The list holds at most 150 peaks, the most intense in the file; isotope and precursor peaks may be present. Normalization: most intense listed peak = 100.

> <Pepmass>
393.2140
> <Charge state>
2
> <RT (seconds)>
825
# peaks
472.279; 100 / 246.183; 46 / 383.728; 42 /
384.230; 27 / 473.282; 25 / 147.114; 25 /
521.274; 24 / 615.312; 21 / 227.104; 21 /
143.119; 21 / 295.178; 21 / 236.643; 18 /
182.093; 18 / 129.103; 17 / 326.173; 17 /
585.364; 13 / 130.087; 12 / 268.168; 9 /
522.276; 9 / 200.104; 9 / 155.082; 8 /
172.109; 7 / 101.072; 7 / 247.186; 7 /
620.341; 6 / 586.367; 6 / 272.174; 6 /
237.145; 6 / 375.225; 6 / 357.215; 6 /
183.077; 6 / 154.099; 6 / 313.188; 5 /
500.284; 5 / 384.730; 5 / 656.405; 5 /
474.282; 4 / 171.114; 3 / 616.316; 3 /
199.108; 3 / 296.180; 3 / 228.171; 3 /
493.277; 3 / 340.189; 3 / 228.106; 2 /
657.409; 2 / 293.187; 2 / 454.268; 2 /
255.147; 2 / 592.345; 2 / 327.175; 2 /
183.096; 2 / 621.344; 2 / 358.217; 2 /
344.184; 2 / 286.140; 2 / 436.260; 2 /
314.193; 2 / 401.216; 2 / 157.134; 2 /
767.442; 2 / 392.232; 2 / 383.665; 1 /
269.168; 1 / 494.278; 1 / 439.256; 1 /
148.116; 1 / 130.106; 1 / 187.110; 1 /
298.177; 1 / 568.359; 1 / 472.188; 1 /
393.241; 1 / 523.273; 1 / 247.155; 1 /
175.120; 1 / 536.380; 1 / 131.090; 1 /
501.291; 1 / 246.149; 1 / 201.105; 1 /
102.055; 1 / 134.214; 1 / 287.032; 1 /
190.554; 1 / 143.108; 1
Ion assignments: [(175.120, "y1"), (272.174, "y2"), (401.216, "y3"), (500.284, "y4"), (615.312, "y5"), (171.114, "b2"), (286.140, "b3"), (255.147, "y2-NH3"), (143.119, "a2"), (102.055, "imm E"), (501.291, "y4 isotope"), (616.316, "y5 isotope")]
Best hit: GIDVEPR
Confidence: 90%
Molecular formula: C33H56N10O12 | Calculated monoisotopic mass: 784.4079 Da | Share of listed intensity explained: 10% | Backbone bonds with an ion: 5 of 6 | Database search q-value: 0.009 | Precursor neutral mass: 784.413 Da | Order not fixed by the main ion series: G1-I2

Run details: This one is from Desulfofundulus sp. TPOSR. Conditions of this sample: strain: TPOSR (DSM 110707); genome: GCF_011393055.1; material: cells; treatment: methanol (20 mM) as electron donor; time: mid-exponential phase. The digesting enzyme was trypsin. The spectra come from Orbitrap Exploris 480, and fragmentation was by HCD.